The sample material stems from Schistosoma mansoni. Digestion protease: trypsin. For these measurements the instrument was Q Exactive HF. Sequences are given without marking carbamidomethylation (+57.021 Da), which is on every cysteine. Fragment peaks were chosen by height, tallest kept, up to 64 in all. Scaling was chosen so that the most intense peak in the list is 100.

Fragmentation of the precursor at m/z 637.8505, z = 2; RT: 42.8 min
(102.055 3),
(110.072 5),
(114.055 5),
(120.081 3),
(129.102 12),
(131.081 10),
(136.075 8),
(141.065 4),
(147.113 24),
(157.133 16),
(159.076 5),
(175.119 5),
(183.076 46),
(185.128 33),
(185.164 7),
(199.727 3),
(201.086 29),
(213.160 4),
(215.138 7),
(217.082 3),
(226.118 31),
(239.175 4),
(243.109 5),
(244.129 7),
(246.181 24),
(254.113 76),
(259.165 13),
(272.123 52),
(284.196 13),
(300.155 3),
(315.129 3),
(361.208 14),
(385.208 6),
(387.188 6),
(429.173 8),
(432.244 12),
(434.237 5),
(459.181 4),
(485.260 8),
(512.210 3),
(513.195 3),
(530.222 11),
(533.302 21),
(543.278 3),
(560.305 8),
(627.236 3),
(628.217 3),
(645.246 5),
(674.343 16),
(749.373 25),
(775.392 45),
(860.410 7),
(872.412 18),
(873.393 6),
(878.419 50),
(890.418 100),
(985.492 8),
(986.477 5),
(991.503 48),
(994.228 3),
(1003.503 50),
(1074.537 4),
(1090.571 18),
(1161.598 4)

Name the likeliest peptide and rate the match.
IAVIETDVATSR
P(correct): 99%

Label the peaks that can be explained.
Imm-E 102.06
a2 157.13
y1 175.12
b2 185.13
b3 284.20
internal TDVA 387.19
y4 434.24
y5 533.30
y7 749.37
y8-H2O 860.41
y8 878.42
y9 991.50
y10 1090.57
y11 1161.60

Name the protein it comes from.
FHA domain-containing protein (A0A5K4F6Q6), residues 671 to 682.

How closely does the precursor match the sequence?
Taking 637.8512 as the calculated m/z, the error equals -1.0 ppm.

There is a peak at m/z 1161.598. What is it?
The signal at m/z 1161.598 corresponds to y11, namely the last 11 residues (AVIETDVATSR), charge 1+.

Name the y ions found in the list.
y1, y4, y5, y7, y8, y9, y10 and y11.